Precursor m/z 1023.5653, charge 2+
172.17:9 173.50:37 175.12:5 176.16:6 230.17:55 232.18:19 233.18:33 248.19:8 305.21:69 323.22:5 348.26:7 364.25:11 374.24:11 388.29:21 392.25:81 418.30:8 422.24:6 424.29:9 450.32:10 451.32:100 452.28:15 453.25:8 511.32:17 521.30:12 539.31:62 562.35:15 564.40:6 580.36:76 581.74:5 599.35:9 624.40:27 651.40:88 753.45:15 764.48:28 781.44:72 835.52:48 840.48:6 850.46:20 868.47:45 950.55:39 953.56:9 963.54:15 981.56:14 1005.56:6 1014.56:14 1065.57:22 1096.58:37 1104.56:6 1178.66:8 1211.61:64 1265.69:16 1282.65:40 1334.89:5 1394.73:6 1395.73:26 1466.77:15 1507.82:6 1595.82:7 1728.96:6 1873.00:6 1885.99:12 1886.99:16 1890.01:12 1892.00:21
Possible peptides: {"[TMTpro]-SFLESIDDALAEK[TMTpro]": 0.99}
Chemical formula: C79[13C]14H150N16[15N]4O30
Mass error: -0.8 ppm
Cleavages seen: 12 of 12
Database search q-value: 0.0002
Ions assigned: 305.21 tag ion, 364.25 a1, 392.25 b1, 451.32 y1, 511.32 a2, 521.30 b2-H2O, 539.31 b2, 562.35 y2-H2O, 580.36 y2, 624.40 a3, 651.40 y3, 753.45 a4, 764.48 y4, 781.44 b4, 835.52 y5, 840.48 a5, 850.46 b5-H2O, 868.47 b5, 950.55 y6, 953.56 a6, 963.54 b6-H2O, 981.56 b6, 1014.56 prec-H2O++, 1065.57 y7, 1096.58 b7, 1178.66 y8, 1211.61 b8, 1265.69 y9, 1282.65 b9, 1394.73 y10, 1395.73 b10, 1466.77 b11, 1507.82 y11, 1595.82 b12

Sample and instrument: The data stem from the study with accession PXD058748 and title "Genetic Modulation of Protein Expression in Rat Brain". Source species: Rattus norvegicus. Digestion enzyme: trypsin. These are HCD spectra acquired on Orbitrap Fusion.